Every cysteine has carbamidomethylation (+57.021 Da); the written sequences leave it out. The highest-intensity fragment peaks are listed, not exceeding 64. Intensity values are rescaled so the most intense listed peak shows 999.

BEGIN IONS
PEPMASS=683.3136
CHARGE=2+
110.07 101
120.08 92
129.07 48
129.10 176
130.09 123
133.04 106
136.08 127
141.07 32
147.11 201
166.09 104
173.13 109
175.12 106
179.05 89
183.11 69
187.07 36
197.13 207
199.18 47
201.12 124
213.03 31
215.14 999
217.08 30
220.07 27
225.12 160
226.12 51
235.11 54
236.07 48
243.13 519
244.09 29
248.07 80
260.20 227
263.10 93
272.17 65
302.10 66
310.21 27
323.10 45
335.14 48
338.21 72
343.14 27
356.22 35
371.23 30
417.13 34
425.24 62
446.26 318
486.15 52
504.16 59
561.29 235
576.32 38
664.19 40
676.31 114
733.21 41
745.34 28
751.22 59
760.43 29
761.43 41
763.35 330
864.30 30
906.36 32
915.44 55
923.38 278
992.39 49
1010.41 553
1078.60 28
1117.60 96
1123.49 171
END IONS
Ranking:
1. ELLSCSDDGEIK | 99%
Molecular formula: C55H92N14O24S | Calculated monoisotopic mass: 1364.6130 Da | Share of listed intensity explained: 72% | Bonds covered: 9 of 11 | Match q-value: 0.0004 | From protein: Probable cytosolic iron-sulfur protein assembly protein Ciao1 (LOC118266746, A0A2H1WFC0) | Species: Spodoptera frugiperda | Stretches of unproven order: E1-L2, G9-E10
Interpreted peaks:
- 215.14: a2
- 1010.41: y9
- 243.13: b2
- 763.35: y7
- 446.26: y4
- 923.38: y8
- 561.29: y5
- 260.20: y2
- 147.11: y1
- 129.10: y1-H2O
- 1123.49: y10
- 225.12: b2-H2O
- 201.12: int. LS
- 130.09: y1-NH3
- 676.31: y6
- 173.13: int. LS-CO
- 133.04: imm(C(cam))
- 248.07: int. SC
- 338.21: b3-H2O
- 183.11: int. LS-H2O
- 302.10: int. DGE
- 425.24: b4-H2O
- 992.39: y9-H2O
- 187.07: int. GE
- 356.22: b3
- 417.13: int. DDGE
- 906.36: y8-NH3
- 371.23: y3-H2O
- 745.34: y7-H2O
- 220.07: int. SC-CO

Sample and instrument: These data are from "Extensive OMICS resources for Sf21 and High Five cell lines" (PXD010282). The study's record names Spodoptera frugiperda and Trichoplusia ni. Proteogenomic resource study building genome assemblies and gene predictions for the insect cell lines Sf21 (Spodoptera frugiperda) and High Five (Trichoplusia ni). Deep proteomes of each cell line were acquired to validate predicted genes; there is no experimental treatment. Conditions of this sample: strain: Sf21; material: cells; extract: tryptic peptides, high pH reversed-phase prefractionated; method: MaxQuant Andromeda peak list, HCD FTMS. Digestion protease: trypsin. Fragments with a clear isotope pattern were recalculated as singly charged ions.